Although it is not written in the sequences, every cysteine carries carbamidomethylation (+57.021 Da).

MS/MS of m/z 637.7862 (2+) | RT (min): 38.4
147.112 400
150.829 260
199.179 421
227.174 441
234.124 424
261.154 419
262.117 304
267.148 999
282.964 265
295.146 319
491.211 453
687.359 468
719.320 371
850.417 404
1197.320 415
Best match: FFNFLDDDNK
Assignment confidence: confident
PTMs: none | Molecular formula: C59H79N13O19 | Explained intensity: 58% | Cleavages seen: 5 of 9 | Precursor neutral mass: 1273.558 Da | Residues the ladder does not order: N3-F4, L5-D6
Peak labels: y1+ (147.11), internal-FN-CO (234.12), y2+ (261.15), internal-FN (262.12), a2+ (267.15), b2+ (295.15), y4+ (491.21), y6+ (719.32)

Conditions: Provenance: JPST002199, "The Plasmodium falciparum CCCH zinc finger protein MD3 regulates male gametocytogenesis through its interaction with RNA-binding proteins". Digestion: trypsin. How were the ions fragmented? By HCD.